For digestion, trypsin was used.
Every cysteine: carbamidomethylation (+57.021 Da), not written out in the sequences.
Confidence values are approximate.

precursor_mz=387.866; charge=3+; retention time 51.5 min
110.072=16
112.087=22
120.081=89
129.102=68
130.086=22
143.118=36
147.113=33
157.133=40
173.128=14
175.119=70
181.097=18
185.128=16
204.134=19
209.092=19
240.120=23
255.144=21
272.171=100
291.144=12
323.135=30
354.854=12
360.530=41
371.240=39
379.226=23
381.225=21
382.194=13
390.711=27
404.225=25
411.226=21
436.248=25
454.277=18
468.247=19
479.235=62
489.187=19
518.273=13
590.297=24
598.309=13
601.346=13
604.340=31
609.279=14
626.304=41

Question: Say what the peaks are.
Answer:
m/z 175.119: y1
m/z 272.171: y2
m/z 371.240: y3
m/z 518.273: y4
m/z 411.226: y6^2+
m/z 468.247: y7^2+
m/z 255.144: y2-NH3
m/z 454.277: y4-CH4SO
m/z 601.346: y5-CH4SO
m/z 379.226: y6-CH4SO^2+
m/z 436.248: y7-CH4SO^2+
m/z 209.092: b2-H2O
m/z 323.135: b3-H2O
m/z 479.235: b4-H2O
m/z 240.120: b4-H2O^2+
m/z 626.304: b5-H2O
m/z 382.194: precursor-NH3^3+
m/z 112.087: immonium R-NH3
m/z 120.081: immonium F

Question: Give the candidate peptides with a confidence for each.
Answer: EPNRFM(+15.99)VPR
P(correct): 0.99
Runners-up: -

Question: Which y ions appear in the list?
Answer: y1, y2, y3, y4, y6 and y7.